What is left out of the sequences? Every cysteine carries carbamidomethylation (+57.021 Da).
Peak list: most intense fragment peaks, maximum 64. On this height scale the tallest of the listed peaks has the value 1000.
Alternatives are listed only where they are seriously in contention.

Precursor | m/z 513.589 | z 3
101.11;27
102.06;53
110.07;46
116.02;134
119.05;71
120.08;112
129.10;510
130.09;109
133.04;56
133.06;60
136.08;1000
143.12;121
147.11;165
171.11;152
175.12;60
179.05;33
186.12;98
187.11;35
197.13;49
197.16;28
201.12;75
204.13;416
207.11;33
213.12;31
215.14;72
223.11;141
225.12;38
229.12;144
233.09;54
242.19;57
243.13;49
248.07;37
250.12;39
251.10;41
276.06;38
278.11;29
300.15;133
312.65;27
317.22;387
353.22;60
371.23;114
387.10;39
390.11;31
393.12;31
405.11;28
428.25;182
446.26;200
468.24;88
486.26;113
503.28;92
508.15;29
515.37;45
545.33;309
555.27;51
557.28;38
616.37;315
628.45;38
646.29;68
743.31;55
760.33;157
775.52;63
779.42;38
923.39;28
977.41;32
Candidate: KLEN(+0.98)CNYAVELGK (0.70); KIEN(+0.98)CNYAVELGK (0.25)
Mass alone cannot separate the I and L versions.
Peak annotations, assuming the first: 101.11: a1, 102.06: imm(E), 129.10: y1-H2O, 130.09: y1-NH3, 133.04: imm(C(cam)), 136.08: imm(Y), 143.12: internal AV-CO, 147.11: y1, 171.11: internal AV, 186.12: y2-H2O, 187.11: y2-NH3, 201.12: internal VE-CO, 204.13: y2, 215.14: internal LE-CO, 225.12: internal LE-H2O, 229.12: internal VE, 242.19: b2, 243.13: internal LE, 248.07: internal N(+0.98)C-CO, 250.12: internal NY-CO, 276.06: internal N(+0.98)C, 278.11: internal NY, 300.15: internal AVE, 317.22: y3, 353.22: b3-H2O, 371.23: b3, 387.10: internal EN(+0.98)C-H2O, 390.11: internal N(+0.98)CN, 405.11: internal EN(+0.98)C, 428.25: y4-H2O, 446.26: y4, 468.24: b4-H2O, 486.26: b4, 545.33: y5, 616.37: y6, 646.29: b5, 743.31: b6-NH3, 760.33: b6, 779.42: y7, 923.39: b7, 977.41: b8-NH3

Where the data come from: This sample is of Homo sapiens origin. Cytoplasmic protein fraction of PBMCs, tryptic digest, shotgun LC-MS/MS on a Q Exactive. Conditions of this sample: material: peripheral blood mononuclear cells; treatment: inflammatory stimulation plus dexamethasone; extract: cytoplasmic proteins. Proteolysis was carried out with trypsin. The technique used to fragment the peptides was HCD.